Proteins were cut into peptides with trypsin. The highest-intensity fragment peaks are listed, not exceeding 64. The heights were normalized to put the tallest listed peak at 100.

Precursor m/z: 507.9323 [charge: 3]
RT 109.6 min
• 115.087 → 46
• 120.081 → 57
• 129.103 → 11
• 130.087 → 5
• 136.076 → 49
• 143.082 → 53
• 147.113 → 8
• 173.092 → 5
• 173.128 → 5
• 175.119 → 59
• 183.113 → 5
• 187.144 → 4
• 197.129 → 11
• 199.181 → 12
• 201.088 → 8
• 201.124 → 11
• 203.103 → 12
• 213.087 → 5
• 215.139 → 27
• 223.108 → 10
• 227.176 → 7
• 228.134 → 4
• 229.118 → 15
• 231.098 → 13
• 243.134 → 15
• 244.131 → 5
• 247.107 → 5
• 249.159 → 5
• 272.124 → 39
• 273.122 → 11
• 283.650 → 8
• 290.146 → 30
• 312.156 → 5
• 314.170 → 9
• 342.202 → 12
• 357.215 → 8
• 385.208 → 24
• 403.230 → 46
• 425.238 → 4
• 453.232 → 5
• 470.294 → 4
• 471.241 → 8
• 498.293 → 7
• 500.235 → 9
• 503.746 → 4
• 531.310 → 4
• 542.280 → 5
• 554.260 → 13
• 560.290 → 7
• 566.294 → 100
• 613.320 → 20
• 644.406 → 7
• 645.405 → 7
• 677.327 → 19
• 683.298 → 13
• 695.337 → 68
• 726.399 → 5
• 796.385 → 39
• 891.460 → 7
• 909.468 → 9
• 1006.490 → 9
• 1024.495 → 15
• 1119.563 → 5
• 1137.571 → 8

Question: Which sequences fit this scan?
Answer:
1. AAEILDLTEYLDR: confident, 99%

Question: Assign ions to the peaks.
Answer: 175.119 -> y1, 290.146 -> y2, 403.230 -> y3, 566.294 -> y4, 283.650 -> y4++, 695.337 -> y5, 796.385 -> y6, 909.468 -> y7, 1024.495 -> y8, 1137.571 -> y9, 143.082 -> b2, 272.124 -> b3, 385.208 -> b4, 498.293 -> b5, 613.320 -> b6, 726.399 -> b7, 1119.563 -> b10, 273.122 -> y2-NH3, 677.327 -> y5-H2O, 891.460 -> y7-H2O, 1006.490 -> y8-H2O, 503.746 -> y8-H2O++, 560.290 -> y9-H2O++, 115.087 -> a2, 244.131 -> a3, 357.215 -> a4, 470.294 -> a5, 173.092 -> AE-CO internal, 187.144 -> LT-CO internal, 197.129 -> LT-H2O internal, 199.181 -> IL-CO internal, 201.088 -> AE internal, 201.124 -> LD-CO internal, 203.103 -> TE-CO internal, 213.087 -> TE-H2O internal, 215.139 -> LT internal, 227.176 -> IL internal, 229.118 -> LD internal, 231.098 -> TE internal, 243.134 -> EI internal, 314.170 -> AEI internal, 342.202 -> ILD internal, 136.076 -> immonium Y